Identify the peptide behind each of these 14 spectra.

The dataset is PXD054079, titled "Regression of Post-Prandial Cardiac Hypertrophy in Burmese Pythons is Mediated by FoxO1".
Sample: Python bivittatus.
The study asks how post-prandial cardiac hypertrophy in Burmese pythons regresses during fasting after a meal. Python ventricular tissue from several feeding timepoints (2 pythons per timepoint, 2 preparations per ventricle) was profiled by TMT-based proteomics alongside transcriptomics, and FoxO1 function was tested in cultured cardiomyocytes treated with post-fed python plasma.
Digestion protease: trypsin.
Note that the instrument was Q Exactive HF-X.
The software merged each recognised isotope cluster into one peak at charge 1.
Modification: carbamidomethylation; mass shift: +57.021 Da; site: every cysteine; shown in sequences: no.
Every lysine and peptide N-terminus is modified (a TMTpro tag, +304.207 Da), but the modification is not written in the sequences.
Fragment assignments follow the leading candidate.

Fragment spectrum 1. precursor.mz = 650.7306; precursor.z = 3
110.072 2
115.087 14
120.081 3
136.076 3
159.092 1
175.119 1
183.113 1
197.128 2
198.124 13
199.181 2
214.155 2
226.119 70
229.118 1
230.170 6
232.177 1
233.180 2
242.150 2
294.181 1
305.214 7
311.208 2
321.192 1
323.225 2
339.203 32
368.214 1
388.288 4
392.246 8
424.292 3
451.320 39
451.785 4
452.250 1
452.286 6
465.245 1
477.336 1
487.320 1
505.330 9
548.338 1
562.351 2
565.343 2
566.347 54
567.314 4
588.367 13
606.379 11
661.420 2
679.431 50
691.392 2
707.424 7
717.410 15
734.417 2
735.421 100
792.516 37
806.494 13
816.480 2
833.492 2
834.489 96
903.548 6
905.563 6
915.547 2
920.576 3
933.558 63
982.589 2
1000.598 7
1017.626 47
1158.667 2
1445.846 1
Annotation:
451.320: y1 +K
566.347: y2 +D
679.431: y3 +L
792.516: y4 +L
920.576: y5 +Q
1017.626: y6 +P
1445.846: y10
392.246: b1 +S
505.330: b2 +L
606.379: b3 +T
735.421: b4 +E
834.489: b5 +V
933.558: b6 +V
1158.667: b8 +PQ
548.338: y2-H2O
661.420: y3-H2O
903.548: y5-NH3
451.785: y5-H2O 2+
1000.598: y6-NH3
487.320: b2-H2O
588.367: b3-H2O
717.410: b4-H2O
816.480: b5-H2O
915.547: b6-H2O
477.336: a2
707.424: a4
806.494: a5
905.563: a6
197.128: VP internal
198.124: PQ-CO internal
214.155: QL-CO internal
226.119: PQ internal
229.118: EV internal
242.150: QL internal
339.203: PQL internal
452.286: PQLL internal
567.314: PQLLD internal
305.214: cleaved tag
Possible sequences:
  SLTEVVPQLLDK, probability 0.99
Backbone bonds with an ion: 11 of 11
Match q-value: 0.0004

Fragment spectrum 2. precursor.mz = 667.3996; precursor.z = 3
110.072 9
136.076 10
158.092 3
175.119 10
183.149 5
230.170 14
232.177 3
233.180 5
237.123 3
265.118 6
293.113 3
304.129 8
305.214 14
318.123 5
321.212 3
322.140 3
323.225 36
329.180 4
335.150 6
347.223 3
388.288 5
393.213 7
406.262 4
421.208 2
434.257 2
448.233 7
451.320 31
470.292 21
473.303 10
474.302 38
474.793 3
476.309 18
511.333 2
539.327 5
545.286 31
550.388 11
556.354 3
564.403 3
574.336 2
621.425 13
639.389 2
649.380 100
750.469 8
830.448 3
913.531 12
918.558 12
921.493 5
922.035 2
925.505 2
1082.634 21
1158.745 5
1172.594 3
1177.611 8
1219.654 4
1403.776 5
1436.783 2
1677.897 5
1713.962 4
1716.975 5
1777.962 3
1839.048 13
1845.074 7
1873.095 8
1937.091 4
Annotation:
451.320: y1 +K
564.403: y2 +L
918.558: y5 +PEQ
434.257: b1 +E
1082.634: b4 +TKD
1436.783: b7 +PEQ
406.262: a1
305.214: cleaved tag
Possible sequences:
  ETKDPEQLK, probability 0.90
Backbone bonds with an ion: 4 of 8
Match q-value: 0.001

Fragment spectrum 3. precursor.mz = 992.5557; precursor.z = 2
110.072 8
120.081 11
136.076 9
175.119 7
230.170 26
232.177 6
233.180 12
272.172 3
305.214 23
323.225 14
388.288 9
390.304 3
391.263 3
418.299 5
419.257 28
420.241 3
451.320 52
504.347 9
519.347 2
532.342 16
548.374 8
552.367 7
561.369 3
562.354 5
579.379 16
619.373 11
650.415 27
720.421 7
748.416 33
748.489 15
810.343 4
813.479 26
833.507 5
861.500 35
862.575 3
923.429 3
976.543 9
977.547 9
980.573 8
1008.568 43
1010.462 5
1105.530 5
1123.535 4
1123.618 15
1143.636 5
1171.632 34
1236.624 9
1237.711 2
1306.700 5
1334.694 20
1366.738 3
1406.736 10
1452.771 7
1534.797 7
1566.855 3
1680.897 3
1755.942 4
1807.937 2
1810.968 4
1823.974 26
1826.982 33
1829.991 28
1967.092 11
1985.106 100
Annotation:
451.320: y1 +K
579.379: y2 +Q
650.415: y3 +A
813.479: y4 +Y
976.543: y5 +Y
1123.618: y6 +F
1452.771: y9 +SEL
419.257: b1 +N
532.342: b2 +I
619.373: b3 +S
748.416: b4 +E
861.500: b5 +L
1008.568: b6 +F
1171.632: b7 +Y
1334.694: b8 +Y
561.369: y2-H2O
562.354: y2-NH3
391.263: a1
504.347: a2
720.421: a4
833.507: a5
980.573: a6
1143.636: a7
1306.700: a8
120.081: immonium F
136.076: immonium Y
305.214: cleaved tag
977.547: y5 M+1
Possible sequences:
  NISELFYYAQK, probability 0.99
Backbone bonds with an ion: 10 of 10
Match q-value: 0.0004

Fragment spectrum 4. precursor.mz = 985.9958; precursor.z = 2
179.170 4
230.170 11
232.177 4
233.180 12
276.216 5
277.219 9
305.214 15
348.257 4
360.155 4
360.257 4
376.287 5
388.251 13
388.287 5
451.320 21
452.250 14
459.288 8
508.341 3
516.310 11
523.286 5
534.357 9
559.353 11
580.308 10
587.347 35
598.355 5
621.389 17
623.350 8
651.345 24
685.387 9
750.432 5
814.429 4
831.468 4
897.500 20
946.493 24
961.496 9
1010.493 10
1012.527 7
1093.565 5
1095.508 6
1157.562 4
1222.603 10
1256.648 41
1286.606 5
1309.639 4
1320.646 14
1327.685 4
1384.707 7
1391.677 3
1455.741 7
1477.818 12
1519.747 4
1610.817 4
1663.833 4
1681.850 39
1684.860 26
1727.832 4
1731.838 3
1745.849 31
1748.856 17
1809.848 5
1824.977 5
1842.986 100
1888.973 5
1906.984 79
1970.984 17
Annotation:
451.320: y1 +K
598.355: y2 +M(ox)
685.387: y3 +S
814.429: y4 +E
961.496: y5 +F
1320.646: y8 +PFD
1391.677: y9 +A
1519.747: y11 +AG
452.250: b1 +M(ox)
523.286: b2 +A
580.308: b3 +G
651.345: b4 +A
1010.493: b7 +PFD
1157.562: b8 +F
1286.606: b9 +E
534.357: y2-CH4SO
621.389: y3-CH4SO
750.432: y4-CH4SO
897.500: y5-CH4SO
1012.527: y6-CH4SO
1256.648: y8-CH4SO
1327.685: y9-CH4SO
1384.707: y10-CH4SO
1455.741: y11-CH4SO
459.288: b2-CH4SO
516.310: b3-CH4SO
587.347: b4-CH4SO
831.468: b6-CH4SO
946.493: b7-CH4SO
1093.565: b8-CH4SO
1222.603: b9-CH4SO
1309.639: b10-CH4SO
623.350: a4
1970.984: p
305.214: cleaved tag
Possible sequences:
  M(ox)AGAPFDFESM(ox)K, probability 0.99
Backbone bonds with an ion: 9 of 11
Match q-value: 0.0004

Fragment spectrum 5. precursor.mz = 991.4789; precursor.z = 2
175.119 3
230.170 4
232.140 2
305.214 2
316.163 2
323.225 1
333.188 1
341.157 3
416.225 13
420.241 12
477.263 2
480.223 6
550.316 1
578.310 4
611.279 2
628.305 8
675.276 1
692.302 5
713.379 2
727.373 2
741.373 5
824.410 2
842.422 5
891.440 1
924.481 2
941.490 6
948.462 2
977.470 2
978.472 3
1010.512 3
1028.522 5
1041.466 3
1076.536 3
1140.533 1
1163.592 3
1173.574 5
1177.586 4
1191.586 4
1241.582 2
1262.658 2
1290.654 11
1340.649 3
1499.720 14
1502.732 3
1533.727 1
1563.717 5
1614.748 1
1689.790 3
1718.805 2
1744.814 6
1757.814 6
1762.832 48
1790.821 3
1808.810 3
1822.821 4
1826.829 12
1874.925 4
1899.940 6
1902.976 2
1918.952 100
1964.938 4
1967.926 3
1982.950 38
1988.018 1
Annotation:
175.119: y1 +R
232.140: y2 +G
333.188: y3 +T
480.223: y4 +M(ox)
692.302: y6 +PD
1041.466: y9 +SYV
1140.533: y10 +V
1241.582: y11 +T
420.241: b1 +D
477.263: b2 +G
578.310: b3 +T
741.373: b4 +Y
842.422: b5 +T
941.490: b6 +V
1028.522: b7 +S
1191.586: b8 +Y
1290.654: b9 +V
1502.732: b11 +PD
316.163: y3-NH3
416.225: y4-CH4SO
628.305: y6-CH4SO
675.276: y6-NH3
727.373: y7-CH4SO
977.470: y9-CH4SO
1076.536: y10-CH4SO
1177.586: y11-CH4SO
1340.649: y12-CH4SO
824.410: b5-H2O
1010.512: b7-H2O
1173.574: b8-H2O
550.316: a3
713.379: a4
1163.592: a8
1262.658: a9
305.214: cleaved tag
Possible sequences:
  DGTYTVSYVPDM(ox)TGR, probability 0.99
Backbone bonds with an ion: 13 of 14
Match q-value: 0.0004

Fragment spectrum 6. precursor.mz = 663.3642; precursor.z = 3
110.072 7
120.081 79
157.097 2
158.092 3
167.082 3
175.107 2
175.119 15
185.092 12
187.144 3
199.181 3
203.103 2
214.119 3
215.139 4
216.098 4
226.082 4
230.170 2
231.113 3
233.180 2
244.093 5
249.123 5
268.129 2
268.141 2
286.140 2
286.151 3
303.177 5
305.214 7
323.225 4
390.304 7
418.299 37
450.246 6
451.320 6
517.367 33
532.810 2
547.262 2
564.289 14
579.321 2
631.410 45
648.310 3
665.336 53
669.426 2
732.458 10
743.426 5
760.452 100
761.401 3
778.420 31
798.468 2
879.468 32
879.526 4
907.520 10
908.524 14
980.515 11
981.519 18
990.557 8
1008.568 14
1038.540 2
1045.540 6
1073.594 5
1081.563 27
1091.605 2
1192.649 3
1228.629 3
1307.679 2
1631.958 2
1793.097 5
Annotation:
175.119: y1 +R
303.177: y2 +Q
450.246: y3 +F
564.289: y4 +N
665.336: y5 +T
778.420: y6 +L
879.468: y7 +T
980.515: y8 +T
1081.563: y9 +T
1228.629: y10 +F
418.299: b1 +L
517.367: b2 +V
631.410: b3 +N
760.452: b4 +E
907.520: b5 +F
1008.568: b6 +T
158.092: y1-NH3
286.151: y2-NH3
547.262: y4-NH3
648.310: y5-NH3
761.401: y6-NH3
743.426: b4-NH3
990.557: b6-H2O
1091.605: b7-H2O
1192.649: b8-H2O
390.304: a1
732.458: a4
879.526: a5
175.107: TT-CO internal
185.092: TT-H2O internal
187.144: TL-CO internal
203.103: TT internal
214.119: VN internal
215.139: TL internal
216.098: TN internal
226.082: NE-H2O internal
231.113: FT-H2O internal
244.093: NE internal
249.123: FT internal
120.081: immonium F
305.214: cleaved tag
Possible sequences:
  LVNEFTTTLTNFQR, probability 0.99
Backbone bonds with an ion: 13 of 13
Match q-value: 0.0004

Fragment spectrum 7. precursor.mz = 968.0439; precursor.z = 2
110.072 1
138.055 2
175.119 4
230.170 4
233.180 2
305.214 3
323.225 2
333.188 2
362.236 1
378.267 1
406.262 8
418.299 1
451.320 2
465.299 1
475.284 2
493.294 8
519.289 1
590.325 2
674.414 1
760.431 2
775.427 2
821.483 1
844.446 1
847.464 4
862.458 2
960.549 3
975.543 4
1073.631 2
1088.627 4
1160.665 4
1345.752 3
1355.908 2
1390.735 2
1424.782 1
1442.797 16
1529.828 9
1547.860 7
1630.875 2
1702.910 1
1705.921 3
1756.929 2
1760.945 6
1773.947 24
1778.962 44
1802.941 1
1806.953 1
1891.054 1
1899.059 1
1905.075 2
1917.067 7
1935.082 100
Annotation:
175.119: y1 +R
333.188: y3 +SA
519.289: y5 +SV
590.325: y6 +A
760.431: y8 +GL
847.464: y9 +S
960.549: y10 +L
1073.631: y11 +L
1160.665: y12 +S
1442.797: y15 +PGQ
1529.828: y16 +S
406.262: b1 +T
493.294: b2 +S
775.427: b5 +PGQ
862.458: b6 +S
975.543: b7 +L
1088.627: b8 +L
1424.782: y15-H2O
475.284: b2-H2O
844.446: b6-H2O
378.267: a1
465.299: a2
1935.082: p
305.214: cleaved tag
Possible sequences:
  TSPGQSLLSGLASVSAR, probability 0.99
Backbone bonds with an ion: 11 of 16
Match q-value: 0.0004

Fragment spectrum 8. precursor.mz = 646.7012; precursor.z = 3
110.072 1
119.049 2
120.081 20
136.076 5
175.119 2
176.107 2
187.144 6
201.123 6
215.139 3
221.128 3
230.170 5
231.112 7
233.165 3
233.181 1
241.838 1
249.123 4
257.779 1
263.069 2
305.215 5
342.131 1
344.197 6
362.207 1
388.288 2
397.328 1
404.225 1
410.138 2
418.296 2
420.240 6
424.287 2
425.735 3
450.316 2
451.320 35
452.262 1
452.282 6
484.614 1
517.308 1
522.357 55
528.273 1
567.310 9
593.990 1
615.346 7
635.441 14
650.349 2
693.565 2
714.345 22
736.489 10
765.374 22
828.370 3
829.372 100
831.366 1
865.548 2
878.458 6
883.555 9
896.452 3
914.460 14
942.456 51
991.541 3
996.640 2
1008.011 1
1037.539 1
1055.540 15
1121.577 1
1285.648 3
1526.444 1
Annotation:
451.320: y1 +K
522.357: y2 +A
635.441: y3 +L
736.489: y4 +T
883.555: y5 +F
996.640: y6 +I
420.240: b1 +D
567.310: b2 +F
714.345: b3 +M(ox)
829.372: b4 +D
942.456: b5 +I
1055.540: b6 +I
865.548: y5-H2O
650.349: b3-CH4SO
765.374: b4-CH4SO
878.458: b5-CH4SO
991.541: b6-CH4SO
1037.539: b6-H2O
1285.648: b8-H2O
914.460: a5
187.144: TL-CO internal
215.139: TL internal
221.128: FT-CO internal
231.112: FT-H2O internal
249.123: FT internal
263.069: M(ox)D internal
344.197: IFT-H2O internal
362.207: IFT internal
410.138: FM(ox)D internal
120.081: immonium F
305.215: cleaved tag
Possible sequences:
  DFM(ox)DIIFTLAK, probability 0.99
Backbone bonds with an ion: 10 of 10
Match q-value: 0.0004

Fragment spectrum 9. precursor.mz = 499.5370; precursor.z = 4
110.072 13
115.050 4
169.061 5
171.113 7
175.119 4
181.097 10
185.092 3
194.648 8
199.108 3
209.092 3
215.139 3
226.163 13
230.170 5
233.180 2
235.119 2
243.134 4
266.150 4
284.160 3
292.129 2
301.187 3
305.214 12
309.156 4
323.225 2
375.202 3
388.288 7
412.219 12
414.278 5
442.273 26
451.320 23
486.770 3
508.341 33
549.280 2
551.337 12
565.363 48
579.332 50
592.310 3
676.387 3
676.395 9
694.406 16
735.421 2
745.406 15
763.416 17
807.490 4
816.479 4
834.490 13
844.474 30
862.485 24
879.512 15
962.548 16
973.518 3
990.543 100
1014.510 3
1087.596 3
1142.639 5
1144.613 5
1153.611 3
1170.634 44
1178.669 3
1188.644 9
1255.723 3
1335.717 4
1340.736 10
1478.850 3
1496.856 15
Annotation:
451.320: y1 +K
226.163: y1 2+
508.341: y2 +G
565.363: y3 +G
694.406: y4 +E
807.490: y5 +L
442.273: b1 +H
579.332: b2 +H
676.387: b3 +P
763.416: b4 +S
862.485: b5 +V
990.543: b6 +Q
1087.596: b7 +P
1188.644: b8 +T
676.395: y4-H2O
745.406: b4-H2O
844.474: b5-H2O
973.518: b6-NH3
486.770: b6-H2O 2+
1170.634: b8-H2O
414.278: a1
551.337: a2
735.421: a4
834.490: a5
962.548: a6
115.050: GG internal
171.113: PT-CO internal
181.097: PT-H2O internal
185.092: PS internal
199.108: PT internal
215.139: TL internal
235.119: HP internal
243.134: LE internal
266.150: PSV-H2O internal
284.160: PSV internal
412.219: PSVQ internal
110.072: immonium H
305.214: cleaved tag
Possible sequences:
  HHPSVQPTLEGGK, probability 0.99
Backbone bonds with an ion: 12 of 12
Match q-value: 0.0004

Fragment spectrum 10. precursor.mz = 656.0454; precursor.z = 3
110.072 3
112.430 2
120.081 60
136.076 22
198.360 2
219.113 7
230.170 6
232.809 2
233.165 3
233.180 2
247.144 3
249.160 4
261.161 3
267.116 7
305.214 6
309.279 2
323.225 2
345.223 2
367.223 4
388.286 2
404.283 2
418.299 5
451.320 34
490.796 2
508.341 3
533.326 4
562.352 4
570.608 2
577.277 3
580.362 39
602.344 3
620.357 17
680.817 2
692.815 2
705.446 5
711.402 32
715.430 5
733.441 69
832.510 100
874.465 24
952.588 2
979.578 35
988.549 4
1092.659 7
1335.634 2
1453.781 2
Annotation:
451.320: y1 +K
580.362: y2 +E
711.402: y3 +M
874.465: y4 +Y
418.299: b1 +L
533.326: b2 +D
620.357: b3 +S
733.441: b4 +L
832.510: b5 +V
979.578: b6 +F
1092.659: b7 +L
562.352: y2-H2O
602.344: b3-H2O
715.430: b4-H2O
705.446: a4
233.165: FL-CO internal
247.144: VF internal
261.161: FL internal
120.081: immonium F
136.076: immonium Y
305.214: cleaved tag
Possible sequences:
  LDSLVFLYMEK, probability 0.99
Backbone bonds with an ion: 10 of 10
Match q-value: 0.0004

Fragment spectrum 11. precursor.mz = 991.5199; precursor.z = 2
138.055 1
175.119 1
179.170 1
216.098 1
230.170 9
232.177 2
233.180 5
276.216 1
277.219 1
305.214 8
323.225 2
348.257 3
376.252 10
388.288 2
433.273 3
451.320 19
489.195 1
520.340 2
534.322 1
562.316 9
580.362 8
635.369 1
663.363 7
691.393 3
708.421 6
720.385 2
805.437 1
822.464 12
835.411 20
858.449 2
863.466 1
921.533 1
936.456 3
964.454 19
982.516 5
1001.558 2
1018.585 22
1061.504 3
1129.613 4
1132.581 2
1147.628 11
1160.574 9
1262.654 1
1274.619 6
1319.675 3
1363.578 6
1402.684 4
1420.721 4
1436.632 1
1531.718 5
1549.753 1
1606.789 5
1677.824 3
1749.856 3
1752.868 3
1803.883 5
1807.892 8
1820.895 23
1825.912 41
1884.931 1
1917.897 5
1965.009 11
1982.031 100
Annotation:
451.320: y1 +K
580.362: y2 +E
708.421: y3 +Q
822.464: y4 +N
921.533: y5 +V
1018.585: y6 +P
1147.628: y7 +E
1262.654: y8 +D
1319.675: y9 +G
1420.721: y10 +T
1549.753: y11 +E
1606.789: y12 +G
376.252: b1 +A
433.273: b2 +G
562.316: b3 +E
663.363: b4 +T
720.385: b5 +G
835.411: b6 +D
964.454: b7 +E
1061.504: b8 +P
1160.574: b9 +V
1274.619: b10 +N
1402.684: b11 +Q
1531.718: b12 +E
691.393: y3-NH3
805.437: y4-NH3
1001.558: y6-NH3
1129.613: y7-H2O
348.257: a1
534.322: a3
635.369: a4
936.456: a7
1132.581: a9
982.516: p-H2O 2+
1982.031: p
305.214: cleaved tag
Possible sequences:
  AGETGDEPVNQEK, probability 0.99
Backbone bonds with an ion: 12 of 12
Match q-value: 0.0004

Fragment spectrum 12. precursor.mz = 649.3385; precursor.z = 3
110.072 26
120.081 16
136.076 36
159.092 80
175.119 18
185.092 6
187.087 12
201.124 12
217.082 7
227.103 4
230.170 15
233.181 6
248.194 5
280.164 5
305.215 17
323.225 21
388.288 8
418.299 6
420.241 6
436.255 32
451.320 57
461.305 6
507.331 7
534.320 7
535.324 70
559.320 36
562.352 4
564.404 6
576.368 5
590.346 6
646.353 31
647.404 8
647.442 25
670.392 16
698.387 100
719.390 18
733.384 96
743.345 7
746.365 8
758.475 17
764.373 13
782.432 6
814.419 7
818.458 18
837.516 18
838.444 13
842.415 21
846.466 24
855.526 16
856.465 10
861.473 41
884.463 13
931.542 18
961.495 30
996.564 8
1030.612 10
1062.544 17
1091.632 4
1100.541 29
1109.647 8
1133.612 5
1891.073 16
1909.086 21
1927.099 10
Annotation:
175.119: y1 +R
559.320: y5
280.164: y5 2+
646.353: y6 +S
733.384: y7 +S
846.466: y8 +I
961.495: y9 +D
1062.544: y10 +T
436.255: b1 +M
535.324: b2 +V
698.387: b3 +Y
884.463: b4 +W
1100.541: b6 +TD
507.331: a2
670.392: a3
185.092: SP internal
201.124: IS internal
217.082: TD internal
136.076: immonium Y
159.092: immonium W
305.215: cleaved tag
Possible sequences:
  MVYWTDISSPSISR, probability 0.99
Backbone bonds with an ion: 10 of 13
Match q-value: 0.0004

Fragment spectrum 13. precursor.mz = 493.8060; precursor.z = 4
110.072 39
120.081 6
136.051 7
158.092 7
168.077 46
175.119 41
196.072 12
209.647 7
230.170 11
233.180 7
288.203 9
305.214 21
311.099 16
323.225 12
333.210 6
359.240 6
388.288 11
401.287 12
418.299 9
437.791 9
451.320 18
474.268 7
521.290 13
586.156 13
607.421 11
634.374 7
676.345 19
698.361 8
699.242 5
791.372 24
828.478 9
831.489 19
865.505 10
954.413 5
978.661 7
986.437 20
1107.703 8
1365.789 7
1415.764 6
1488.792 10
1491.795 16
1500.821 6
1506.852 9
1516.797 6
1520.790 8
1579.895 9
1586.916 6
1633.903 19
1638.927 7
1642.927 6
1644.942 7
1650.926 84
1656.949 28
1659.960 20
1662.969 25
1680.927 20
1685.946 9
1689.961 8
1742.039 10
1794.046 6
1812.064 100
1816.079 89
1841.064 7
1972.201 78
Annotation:
175.119: y1 +R
607.421: y2 +K
865.505: y4 +EE
418.299: b1 +L
978.661: b3 +QK
1107.703: b4 +E
1365.789: b6 +EE
158.092: y1-NH3
1972.201: p
305.214: cleaved tag
Possible sequences:
  LQKEEEKR, probability 0.90
Backbone bonds with an ion: 5 of 7
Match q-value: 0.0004

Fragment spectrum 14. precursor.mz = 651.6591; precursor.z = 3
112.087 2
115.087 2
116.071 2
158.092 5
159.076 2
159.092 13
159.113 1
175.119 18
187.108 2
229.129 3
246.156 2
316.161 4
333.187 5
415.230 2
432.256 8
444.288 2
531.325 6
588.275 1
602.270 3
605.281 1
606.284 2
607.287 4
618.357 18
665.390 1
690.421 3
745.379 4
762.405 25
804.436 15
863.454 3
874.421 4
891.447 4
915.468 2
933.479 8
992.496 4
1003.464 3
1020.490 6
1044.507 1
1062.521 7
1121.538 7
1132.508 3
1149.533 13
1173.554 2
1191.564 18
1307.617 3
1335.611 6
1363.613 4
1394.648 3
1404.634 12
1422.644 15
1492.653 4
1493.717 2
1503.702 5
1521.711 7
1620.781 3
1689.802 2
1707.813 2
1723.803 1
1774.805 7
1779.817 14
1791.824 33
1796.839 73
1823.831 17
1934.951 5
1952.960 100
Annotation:
175.119: y1 +R
246.156: y2 +A
333.187: y3 +S
432.256: y4 +V
531.325: y5 +V
618.357: y6 +S
804.436: y7 +W
933.479: y8 +E
1062.521: y9 +E
1191.564: y10 +E
1363.613: y12 +GD
1492.653: y13 +E
762.405: b4
891.447: b5 +E
1020.490: b6 +E
1149.533: b7 +E
1335.611: b8 +W
1422.644: b9 +S
1521.711: b10 +V
1620.781: b11 +V
1707.813: b12 +S
158.092: y1-NH3
229.129: y2-NH3
316.161: y3-NH3
415.230: y4-NH3
915.468: y8-H2O
1044.507: y9-H2O
1173.554: y10-H2O
745.379: b4-NH3
874.421: b5-NH3
1003.464: b6-NH3
1132.508: b7-NH3
1404.634: b9-H2O
1503.702: b10-H2O
1689.802: b12-H2O
863.454: a5
992.496: a6
1121.538: a7
1307.617: a8
1394.648: a9
1493.717: a10
1952.960: p
159.076: SA internal
159.113: SV-CO internal
187.108: SV internal
112.087: immonium R-NH3
159.092: immonium W
Possible sequences:
  REGDEEEWSVVSAR, probability 0.99
Backbone bonds with an ion: 12 of 13
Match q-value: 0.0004